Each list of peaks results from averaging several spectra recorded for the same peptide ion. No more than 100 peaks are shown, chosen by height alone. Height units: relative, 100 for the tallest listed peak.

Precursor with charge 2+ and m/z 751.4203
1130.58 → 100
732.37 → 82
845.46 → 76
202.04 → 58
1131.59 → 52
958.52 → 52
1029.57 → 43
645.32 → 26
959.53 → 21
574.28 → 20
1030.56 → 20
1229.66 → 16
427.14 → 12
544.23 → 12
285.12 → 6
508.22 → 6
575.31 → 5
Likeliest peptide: SNAVTALISALGTAGR
P(correct): 99%
Modified residues: none; Explained intensity: 97%
Peak labels:
1130.58 y12
732.37 y8
845.46 y9
202.04 b2
1131.59 y12 isotope
958.52 y10
1029.57 y11
645.32 y7
959.53 y10 isotope
574.28 y6
1030.56 y11 isotope
1229.66 y13
544.23 b6
285.12 y3-H2O
575.31 y6 isotope

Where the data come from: The material is from Zea mays. MS2 fragmentation method: HCD. Fragments were measured at unit resolution, so match them within 0.5 m/z.